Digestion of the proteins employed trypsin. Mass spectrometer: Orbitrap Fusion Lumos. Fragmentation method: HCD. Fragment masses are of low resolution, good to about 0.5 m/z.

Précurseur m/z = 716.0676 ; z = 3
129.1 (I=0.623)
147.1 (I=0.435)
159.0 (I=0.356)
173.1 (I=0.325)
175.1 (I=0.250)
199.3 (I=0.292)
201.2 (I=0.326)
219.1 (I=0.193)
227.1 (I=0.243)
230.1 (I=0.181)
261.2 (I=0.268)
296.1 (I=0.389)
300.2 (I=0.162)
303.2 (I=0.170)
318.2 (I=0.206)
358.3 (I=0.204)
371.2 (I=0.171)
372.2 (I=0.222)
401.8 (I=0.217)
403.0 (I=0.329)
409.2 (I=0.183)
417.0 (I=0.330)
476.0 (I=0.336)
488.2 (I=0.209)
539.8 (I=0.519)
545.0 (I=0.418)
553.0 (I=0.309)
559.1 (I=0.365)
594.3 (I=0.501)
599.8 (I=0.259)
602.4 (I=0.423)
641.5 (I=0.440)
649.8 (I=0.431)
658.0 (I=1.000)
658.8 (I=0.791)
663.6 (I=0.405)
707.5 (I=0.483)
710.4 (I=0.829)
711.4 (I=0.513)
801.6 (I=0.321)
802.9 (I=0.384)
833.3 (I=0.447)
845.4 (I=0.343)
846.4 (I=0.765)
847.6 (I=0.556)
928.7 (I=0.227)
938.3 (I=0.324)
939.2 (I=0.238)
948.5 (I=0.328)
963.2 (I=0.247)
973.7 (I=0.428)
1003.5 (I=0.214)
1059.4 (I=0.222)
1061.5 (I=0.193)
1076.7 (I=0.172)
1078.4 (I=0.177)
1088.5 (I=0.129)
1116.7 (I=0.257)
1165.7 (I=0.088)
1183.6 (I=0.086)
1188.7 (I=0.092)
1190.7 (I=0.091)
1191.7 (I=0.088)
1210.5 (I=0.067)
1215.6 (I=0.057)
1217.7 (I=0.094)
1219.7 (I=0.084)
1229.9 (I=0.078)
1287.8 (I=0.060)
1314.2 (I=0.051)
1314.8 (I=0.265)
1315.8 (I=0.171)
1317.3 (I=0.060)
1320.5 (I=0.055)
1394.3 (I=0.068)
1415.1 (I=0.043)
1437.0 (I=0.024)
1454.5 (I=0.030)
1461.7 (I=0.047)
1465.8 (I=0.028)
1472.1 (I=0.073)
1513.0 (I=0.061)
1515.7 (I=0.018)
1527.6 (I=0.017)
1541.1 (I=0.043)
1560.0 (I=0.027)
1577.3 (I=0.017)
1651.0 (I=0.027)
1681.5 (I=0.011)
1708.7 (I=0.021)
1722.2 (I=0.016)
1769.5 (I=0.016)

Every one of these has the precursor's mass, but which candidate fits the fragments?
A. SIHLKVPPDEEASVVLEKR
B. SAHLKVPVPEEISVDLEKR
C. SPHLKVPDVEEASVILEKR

Choice B (SAHLKVPVPEEISVDLEKR).

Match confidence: secure
What each peak is: b2 = 159.0, y1 = 175.1, b3 = 296.1, y2 = 303.2, b4 = 409.2, b8(2+) = 417.0, y9(2+) = 545.0, b11(2+) = 594.3, y11(2+) = 658.0, y17(3+) = 663.6, y12(2+) = 707.5, parent-H2O(3+) = 710.4, b15(2+) = 801.6, y7 = 846.4, y9 = 1088.5, y10 = 1217.7, y11 = 1314.8, y11 M+1 = 1315.8